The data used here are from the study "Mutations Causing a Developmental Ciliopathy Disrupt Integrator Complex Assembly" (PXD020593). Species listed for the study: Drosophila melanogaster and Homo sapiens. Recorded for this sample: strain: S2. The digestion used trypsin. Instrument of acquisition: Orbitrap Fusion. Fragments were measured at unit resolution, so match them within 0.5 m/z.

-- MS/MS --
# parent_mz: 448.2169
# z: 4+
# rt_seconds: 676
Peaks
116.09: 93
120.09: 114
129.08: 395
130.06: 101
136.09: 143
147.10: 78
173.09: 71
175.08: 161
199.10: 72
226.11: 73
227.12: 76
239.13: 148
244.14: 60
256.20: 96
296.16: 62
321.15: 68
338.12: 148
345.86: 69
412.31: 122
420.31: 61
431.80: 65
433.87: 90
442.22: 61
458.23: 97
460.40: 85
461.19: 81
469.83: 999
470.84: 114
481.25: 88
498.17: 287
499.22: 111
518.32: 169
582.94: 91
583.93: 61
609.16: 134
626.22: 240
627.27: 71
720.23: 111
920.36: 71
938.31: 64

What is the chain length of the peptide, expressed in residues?
15 residues in total.

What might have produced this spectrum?
VRPKPGMGDPEQC[Carbamidomethyl]YR
Certainty: 99%
Alternatives: nothing close

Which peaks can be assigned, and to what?
469.83 -> b9++ | 129.08 -> b2++ | 498.17 -> y3 | 626.22 -> y4 | 518.32 -> b10++ | 175.08 -> y1 | 239.13 -> b2-NH3 | 338.12 -> y2 | 136.09 -> imm. Y | 609.16 -> y4-NH3 | 412.31 -> b8++ | 499.22 -> y3 M+1 | 256.20 -> b2 | 582.94 -> b11++ | 481.25 -> b4 | 627.27 -> y4 M+1 | 920.36 -> b9-H2O | 321.15 -> y2-NH3 | 938.31 -> b9

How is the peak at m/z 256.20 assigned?
The ion b2 gives the peak at m/z 256.20; it corresponds to the first 2 residues (VR), charge 1+.

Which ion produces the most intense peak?
At m/z 469.83 the ion is b9++, which denotes the first 9 residues (VRPKPGMGD), charge 2+.

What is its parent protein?
RNA-binding protein lark (lark, Q94901, Drosophila melanogaster), residues 158 to 172.

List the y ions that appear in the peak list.
y1, y2, y3 and y4.